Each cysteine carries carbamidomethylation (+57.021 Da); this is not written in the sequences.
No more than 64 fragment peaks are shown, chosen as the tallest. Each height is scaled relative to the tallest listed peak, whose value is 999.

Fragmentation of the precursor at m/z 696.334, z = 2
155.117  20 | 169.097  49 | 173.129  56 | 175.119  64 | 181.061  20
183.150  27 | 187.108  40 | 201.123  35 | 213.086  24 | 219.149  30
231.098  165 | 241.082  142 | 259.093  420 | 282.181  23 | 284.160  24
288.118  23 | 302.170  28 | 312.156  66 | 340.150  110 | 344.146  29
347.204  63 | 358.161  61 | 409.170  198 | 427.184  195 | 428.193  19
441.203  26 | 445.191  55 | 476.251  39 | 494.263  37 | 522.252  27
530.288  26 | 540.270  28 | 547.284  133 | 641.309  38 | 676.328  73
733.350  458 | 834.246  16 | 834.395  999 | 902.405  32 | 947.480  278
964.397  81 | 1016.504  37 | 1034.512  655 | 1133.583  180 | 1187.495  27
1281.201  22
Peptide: EEVSITGEAETAR
ID confidence: 99%
Molecular formula: C56H94N16O25 | Calculated monoisotopic mass: 1390.6576 Da | Matched intensity: 86% | Backbone bonds with an ion: 10 of 12 | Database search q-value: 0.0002 | Neutral mass: 1390.653 Da | Order not fixed by the main ion series: T11-A12
Fragment annotation:
155.117  20 none | 169.097  49 VS-H2O internal | 173.129  56 SI-CO internal | 175.119  64 y1 | 181.061  20 none
183.150  27 none | 187.108  40 VS internal | 201.123  35 SI internal | 213.086  24 none | 219.149  30 none
231.098  165 a2 | 241.082  142 b2-H2O | 259.093  420 b2 | 282.181  23 none | 284.160  24 SIT-H2O internal
288.118  23 TGE internal | 302.170  28 SIT internal | 312.156  66 none | 340.150  110 b3-H2O | 344.146  29 none
347.204  63 y3 | 358.161  61 b3 | 409.170  198 none | 427.184  195 b4-H2O | 428.193  19 none
441.203  26 none | 445.191  55 b4 | 476.251  39 y4 | 494.263  37 none | 522.252  27 none
530.288  26 none | 540.270  28 b5-H2O | 547.284  133 y5 | 641.309  38 b6-H2O | 676.328  73 y6
733.350  458 y7 | 834.246  16 none | 834.395  999 y8 | 902.405  32 none | 947.480  278 y9
964.397  81 none | 1016.504  37 y10-H2O | 1034.512  655 y10 | 1133.583  180 y11 | 1187.495  27 none
1281.201  22 none

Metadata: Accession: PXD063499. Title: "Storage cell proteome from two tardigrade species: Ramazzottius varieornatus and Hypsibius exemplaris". Organisms in this study: Ramazzottius varieornatus and Hypsibius exemplaris. Sample details: material: storage cells; treatment: starved 48 h. Protease used: trypsin. Mass spectrometer: Orbitrap Exploris 480. Fragmentation method: HCD.